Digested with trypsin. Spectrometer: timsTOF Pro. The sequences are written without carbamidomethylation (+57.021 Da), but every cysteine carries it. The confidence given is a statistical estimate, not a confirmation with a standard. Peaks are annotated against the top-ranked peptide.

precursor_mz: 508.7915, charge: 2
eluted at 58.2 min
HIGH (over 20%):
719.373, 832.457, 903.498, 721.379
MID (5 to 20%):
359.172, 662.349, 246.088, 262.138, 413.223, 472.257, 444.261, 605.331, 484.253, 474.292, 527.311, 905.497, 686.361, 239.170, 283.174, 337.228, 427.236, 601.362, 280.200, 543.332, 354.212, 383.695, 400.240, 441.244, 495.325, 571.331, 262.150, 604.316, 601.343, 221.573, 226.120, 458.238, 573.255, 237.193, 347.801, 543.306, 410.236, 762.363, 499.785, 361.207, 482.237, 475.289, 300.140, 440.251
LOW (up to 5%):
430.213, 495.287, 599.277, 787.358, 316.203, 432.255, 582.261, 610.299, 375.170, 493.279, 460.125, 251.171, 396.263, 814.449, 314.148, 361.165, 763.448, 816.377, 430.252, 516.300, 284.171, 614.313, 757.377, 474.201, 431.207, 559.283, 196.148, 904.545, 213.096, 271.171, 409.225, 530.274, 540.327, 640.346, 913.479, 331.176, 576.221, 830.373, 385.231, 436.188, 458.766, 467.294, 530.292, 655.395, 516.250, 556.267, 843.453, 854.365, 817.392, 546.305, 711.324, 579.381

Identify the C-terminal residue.
Residue: lysine (K).

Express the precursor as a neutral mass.
Computed: 1015.568 Da. Method: (m/z − 1.00728) × 2.

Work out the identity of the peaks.
y2+	262.138
y3+	361.207
y4+	474.292
y5+	605.331
y6+	662.349
y7+	719.373
y8+	832.457
y9+	903.498
y8-H2O+	814.449
b3-H2O+	280.200
b4-H2O+	337.228
precursor-H2O++	499.785
internal GGM	246.088
internal LGGM	359.172

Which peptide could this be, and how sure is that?
LALGGMLVDK
Reliability: 99%

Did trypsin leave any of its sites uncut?
No site was missed.

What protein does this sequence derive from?
Sex hormone-binding globulin (LOC113056090, A0A6P6L1E9, Carassius auratus), residues 161 to 170; the same sequence is also encoded elsewhere (other genes: 3).